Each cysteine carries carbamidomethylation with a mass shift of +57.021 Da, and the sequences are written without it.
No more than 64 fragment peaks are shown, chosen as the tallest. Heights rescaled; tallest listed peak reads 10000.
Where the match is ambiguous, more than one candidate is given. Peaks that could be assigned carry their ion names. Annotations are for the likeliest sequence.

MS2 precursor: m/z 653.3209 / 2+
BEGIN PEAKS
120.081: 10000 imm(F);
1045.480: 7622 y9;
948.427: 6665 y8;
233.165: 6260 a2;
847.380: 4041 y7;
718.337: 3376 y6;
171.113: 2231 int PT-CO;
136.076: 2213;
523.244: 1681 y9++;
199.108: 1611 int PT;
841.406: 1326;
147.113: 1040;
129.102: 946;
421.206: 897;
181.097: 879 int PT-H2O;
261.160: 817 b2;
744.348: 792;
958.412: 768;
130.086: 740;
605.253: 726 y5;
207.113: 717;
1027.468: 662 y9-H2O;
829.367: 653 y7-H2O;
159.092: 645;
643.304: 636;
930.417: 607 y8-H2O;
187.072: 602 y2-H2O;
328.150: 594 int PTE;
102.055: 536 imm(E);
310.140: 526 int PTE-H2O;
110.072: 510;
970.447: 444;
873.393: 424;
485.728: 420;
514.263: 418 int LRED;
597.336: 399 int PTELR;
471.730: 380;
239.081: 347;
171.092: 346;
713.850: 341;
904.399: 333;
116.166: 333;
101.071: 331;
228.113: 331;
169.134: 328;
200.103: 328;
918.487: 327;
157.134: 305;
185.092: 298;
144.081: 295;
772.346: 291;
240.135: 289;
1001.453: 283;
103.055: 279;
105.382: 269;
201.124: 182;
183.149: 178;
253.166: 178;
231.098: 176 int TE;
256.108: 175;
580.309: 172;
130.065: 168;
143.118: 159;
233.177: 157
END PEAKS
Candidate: FLPTELREDEG
Estimated confidence: 99%
Molecular formula: C57H88N14O21; Monoisotopic mass: 1304.6248 Da; Precursor error: +1.8 ppm; Backbone bonds with an ion: 5 of 10; Protein match: Talin 2 (Tln2, A0A1L1SQ51); Residues: 2534-2544; Observed mass: 1304.627 Da; Order taken from the database: F1-L2, R7-G11

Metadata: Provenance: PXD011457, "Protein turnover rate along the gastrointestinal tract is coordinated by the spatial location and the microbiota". Species sampled: Mus musculus. Recorded for this sample: fraction: SAX fraction pH 3. Digest: trypsin. Fragmentation mode: HCD.